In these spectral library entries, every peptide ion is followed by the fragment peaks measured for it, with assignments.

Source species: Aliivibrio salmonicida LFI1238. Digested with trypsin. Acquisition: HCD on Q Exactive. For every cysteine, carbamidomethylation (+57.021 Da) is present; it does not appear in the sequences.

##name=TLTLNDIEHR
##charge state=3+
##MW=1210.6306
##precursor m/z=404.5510
Peak m/z;Relative intensity [%];Annotation
84.045;6;Imm-E-H2O
84.081;15;
86.097;57;Imm-L/I
87.056;4;Imm-N
88.040;3;Imm-D
91.055;4;
101.071;14;
102.055;4;Imm-E
110.072;11;Imm-H
112.087;1;Imm-R-NH3
119.049;6;
120.081;15;
126.128;1;
127.073;6;
129.102;22;
130.086;5;
133.043;2;
136.076;49;
141.066;2;
142.123;4;
143.118;8;
147.044;6;
147.113;7;
157.134;3;
158.092;1;y(1)-NH3
159.076;4;
169.134;3;
171.113;2;
173.128;1;
175.119;11;y(1)
183.113;1;
183.149;15;
185.165;7;
187.071;1;
187.107;2;
187.144;100;a(2)
197.128;4;b(2)-H2O
199.180;3;
201.123;3;
209.103;2;
211.144;8;
213.159;2;
215.139;15;b(2)
217.133;2;
223.063;2;
228.133;1;int. LN
228.170;1;
230.077;2;int. ND
231.124;2;
233.128;2;
249.098;2;int. EH-H2O
260.196;1;
261.123;2;
267.108;2;int. EH
277.655;1;y(4) 2+
286.139;3;
289.133;1;
294.167;1;y(2)-H2O
298.176;1;b(3)-H2O
299.061;2;
305.169;8;
307.143;5;
310.212;3;
312.177;13;y(2)
322.187;1;
343.160;2;int. LND
343.668;3;
374.206;2;
383.676;1;y(6)-NH3 2+
392.190;4;y(6) 2+
407.715;3;
420.227;2;
423.209;1;y(3)-H2O
441.220;8;y(3)
444.208;2;int. TLND
448.732;2;y(7) 2+
457.249;3;
496.276;3;
499.256;1;y(8) 2+
514.762;2;
519.266;2;b(9) 2+
531.259;1;
549.267;2;
550.281;4;
554.305;6;y(4)
580.323;2;
583.265;1;
599.816;3;
632.350;1;
669.331;4;y(5)
686.328;4;
766.348;2;y(6)-NH3
783.373;12;y(6)
Confidence in the match: confident

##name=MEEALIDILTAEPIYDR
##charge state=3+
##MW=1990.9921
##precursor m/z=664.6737
Peak m/z;Relative intensity [%];Annotation
143.118;9;
145.097;16;
147.113;17;
157.097;10;
157.134;15;
158.093;10;y(1)-NH3
159.077;6;
169.134;28;
171.113;10;
173.092;31;
173.129;11;
175.119;100;y(1)
183.113;11;
183.149;24;
185.092;8;
185.129;15;
185.165;11;
186.088;8;
187.071;11;
187.144;12;
188.074;18;
197.129;58;
199.181;44;
200.139;6;
201.087;22;
201.123;49;
211.144;18;
212.103;15;
213.087;12;
214.155;6;
215.139;15;
223.108;10;
226.119;14;
227.103;10;
227.175;23;
229.119;39;
233.095;32;a(2)
242.150;12;
243.134;10;
244.093;14;
245.077;6;
251.103;11;
261.091;48;b(2)
290.147;10;y(2)
299.172;12;
300.156;6;
302.135;12;int. TAE
310.212;23;
314.171;13;int. EAL
325.188;11;
330.130;21;int. EEA
332.160;12;
332.177;32;y(5) 2+
342.202;24;int. LID
354.214;16;
357.218;29;
359.171;12;
371.216;13;
371.240;12;
390.133;22;b(3)
397.170;9;
413.240;9;int. ALID
436.183;13;y(3)-NH3
443.215;9;int. EEAL
453.208;30;y(3)
458.272;43;
461.170;29;b(4)
485.308;21;
525.232;14;
529.310;67;
545.305;11;
546.259;12;a(5)
556.295;10;
566.293;15;y(4)
574.254;36;b(5)
616.378;14;
642.393;20;
646.319;11;y(5)-NH3
668.376;13;
687.338;20;b(6)
689.282;15;
712.436;6;
713.430;95;
729.426;37;
741.425;34;
774.374;14;y(6)-H2O
792.388;39;y(6)
802.364;52;b(7)
856.453;6;
863.425;49;y(7)
892.485;32;
902.393;10;
913.475;10;
915.450;18;b(8)
964.474;66;y(8)
991.557;15;
1059.547;10;y(9)-H2O
1077.558;9;y(9)
1078.558;11;y(9) isotope
1097.635;21;
Confidence in the match: confident

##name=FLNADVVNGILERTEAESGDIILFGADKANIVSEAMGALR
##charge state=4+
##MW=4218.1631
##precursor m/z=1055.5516
Peak m/z;Relative intensity [%];Annotation
299.171;6;int. LNA
301.114;16;int. NAD
327.166;5;
372.189;7;int. GADK
375.202;31;b(3)
383.156;4;
385.151;4;
391.161;5;int. FGAD
397.170;5;
400.183;12;int. NADV
402.177;7;
414.198;5;int. LNAD
416.261;11;y(4)
431.708;10;
446.239;10;b(4)
498.235;7;
505.277;6;
515.174;5;
515.261;15;
533.272;21;a(5)
543.256;4;b(5)-H2O
544.238;6;b(5)-NH3
547.302;8;y(5)
561.266;13;b(5)
615.312;5;
618.339;16;y(6)
632.339;4;a(6)
643.308;5;b(6)-NH3
660.337;7;b(6)
680.374;14;y(13) 2+
724.838;5;
736.348;6;
747.380;6;y(7)
760.357;6;
773.407;5;y(15) 2+
798.409;42;
801.917;9;y(16) 2+
817.465;10;
824.879;11;
834.413;30;y(8)
862.408;100;
875.451;10;y(17) 2+
875.952;12;y(17) 2+ isotope
881.421;8;
897.479;9;
931.992;10;y(18) 2+
932.496;14;y(18) 2+ isotope
933.483;35;y(9)
961.476;26;
979.512;5;
988.537;8;y(19) 2+
1010.568;6;
1045.077;6;y(20) 2+
1046.572;11;y(10)
1059.547;6;y(30) 3+
1074.560;14;
1088.482;7;
1097.575;5;
1116.247;7;y(32) 3+
1116.485;11;
1148.585;5;
1154.264;16;y(33) 3+
1160.609;24;y(11)
1165.604;7;y(23)-H2O 2+
1175.121;7;
1181.603;6;
1182.089;5;
1187.285;24;y(34) 3+
1203.595;10;
1215.643;5;
1219.749;7;
1220.639;22;
1226.638;11;b(23)-H2O 2+
1231.646;34;y(12)
1253.310;5;
1258.658;19;y(36) 3+
1262.626;6;
1270.779;5;
1274.658;6;y(25) 2+
1276.991;4;
1282.332;12;y(37) 3+
1290.636;14;
1314.673;11;
1317.635;7;
1320.345;25;y(38) 3+
1328.634;4;
1359.737;11;y(13)
1362.364;5;
1372.634;7;
1389.709;5;y(27) 2+
1471.701;6;
1474.768;13;y(14)
1485.737;4;
1545.813;5;y(15)
1584.793;5;
1585.798;5;y(16)-NH3
1602.826;24;y(16)
1648.750;12;
1749.894;18;y(17)
1862.977;10;y(18)
Confidence in the match: confident